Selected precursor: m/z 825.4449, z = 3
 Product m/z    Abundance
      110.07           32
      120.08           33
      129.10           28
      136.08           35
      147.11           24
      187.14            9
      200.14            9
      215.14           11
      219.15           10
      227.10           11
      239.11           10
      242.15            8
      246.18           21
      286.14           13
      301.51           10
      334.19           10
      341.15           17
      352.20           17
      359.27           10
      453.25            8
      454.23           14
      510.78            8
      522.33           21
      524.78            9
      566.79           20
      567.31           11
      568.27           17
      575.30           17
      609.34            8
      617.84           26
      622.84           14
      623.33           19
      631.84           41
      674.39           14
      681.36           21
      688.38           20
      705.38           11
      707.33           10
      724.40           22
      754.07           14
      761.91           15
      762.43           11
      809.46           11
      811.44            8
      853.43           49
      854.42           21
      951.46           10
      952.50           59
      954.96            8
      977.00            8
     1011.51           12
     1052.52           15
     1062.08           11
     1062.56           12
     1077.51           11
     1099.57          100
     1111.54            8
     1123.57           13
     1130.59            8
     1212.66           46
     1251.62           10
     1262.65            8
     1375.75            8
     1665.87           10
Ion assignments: [(147.11, "y1"), (246.18, "y2"), (359.27, "y3"), (522.33, "y4"), (724.40, "y6"), (853.43, "y7"), (952.50, "y8"), (1099.57, "y9"), (1212.66, "y10"), (1665.87, "y14"), (1062.08, "y18^2"), (1130.59, "y19^2"), (754.07, "y19^3"), (215.14, "b2"), (352.20, "b3"), (453.25, "b4"), (568.27, "b5"), (681.36, "b6"), (809.46, "b7"), (575.30, "b10^2"), (631.84, "b11^2"), (1375.75, "b12"), (688.38, "b12^2"), (761.91, "b13^2"), (811.44, "b14^2"), (977.00, "b17^2"), (129.10, "y1-H2O"), (334.19, "b3-H2O"), (566.79, "b10-NH3^2"), (622.84, "b11-H2O^2"), (623.33, "b11-NH3^2"), (187.14, "a2"), (227.10, "PE internal"), (239.11, "TH internal"), (341.15, "PEN internal"), (454.23, "PENI internal"), (110.07, "immonium H"), (120.08, "immonium F"), (136.08, "immonium Y")]
Peptide: LTHTDLKPENILFVESDYIVK (99%)
Chemical formula: C114H180N26O35
Theoretical neutral mass: 2473.3104 Da
Mass error: +1.0 ppm
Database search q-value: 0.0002

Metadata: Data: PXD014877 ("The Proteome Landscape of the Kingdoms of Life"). Conditions of this sample: organism: Gallus gallus; fraction: high-pH fraction 7. Proteins were subjected to digestion with trypsin. MS/MS on Q Exactive, fragmentation by HCD.